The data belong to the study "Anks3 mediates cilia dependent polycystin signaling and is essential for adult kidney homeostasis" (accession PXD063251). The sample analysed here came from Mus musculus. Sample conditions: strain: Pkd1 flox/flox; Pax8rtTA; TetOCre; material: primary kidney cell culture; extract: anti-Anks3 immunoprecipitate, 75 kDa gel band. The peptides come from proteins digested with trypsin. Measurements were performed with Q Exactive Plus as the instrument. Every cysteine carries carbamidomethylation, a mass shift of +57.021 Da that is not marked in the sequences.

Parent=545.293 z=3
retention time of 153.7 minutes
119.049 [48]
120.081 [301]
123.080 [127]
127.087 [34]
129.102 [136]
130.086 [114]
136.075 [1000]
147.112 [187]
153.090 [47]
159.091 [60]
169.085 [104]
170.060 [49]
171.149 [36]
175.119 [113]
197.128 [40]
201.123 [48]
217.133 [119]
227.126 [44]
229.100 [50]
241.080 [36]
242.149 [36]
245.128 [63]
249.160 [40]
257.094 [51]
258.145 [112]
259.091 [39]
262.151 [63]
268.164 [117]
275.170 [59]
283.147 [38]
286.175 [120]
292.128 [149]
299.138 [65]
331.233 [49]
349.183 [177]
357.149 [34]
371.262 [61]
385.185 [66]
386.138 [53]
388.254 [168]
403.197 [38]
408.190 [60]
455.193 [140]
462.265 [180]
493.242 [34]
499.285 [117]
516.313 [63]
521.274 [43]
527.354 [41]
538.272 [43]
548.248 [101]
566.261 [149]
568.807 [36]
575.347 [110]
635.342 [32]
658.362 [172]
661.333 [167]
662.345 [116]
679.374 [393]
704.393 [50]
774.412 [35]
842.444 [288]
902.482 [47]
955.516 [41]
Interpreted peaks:
mz,ion
120.081,Imm-F
129.102,y1-H2O
130.086,y1-NH3
136.075,Imm-Y
147.112,y1
217.133,internal PF-CO
242.149,internal QL
245.128,internal PF
258.145,y2-NH3
275.170,y2
292.128,internal YQ
385.185,b4-H2O
388.254,y3
403.197,b4
408.190,internal PFY
455.193,internal YYQ
499.285,y4-NH3
516.313,y4
521.274,internal PFYL
548.248,b5-H2O
566.261,b5
661.333,b6-H2O
662.345,y5-NH3
679.374,y5
774.412,b7-H2O
842.444,y6
955.516,y7
Top candidate: TGPFYLLYYQLQK
Confidence in the match: near certain
Calculated mass: 1632.8552 Da | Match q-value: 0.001 | Specificity: one end was not made by the enzyme | Order not shown by the fragments: T1-F4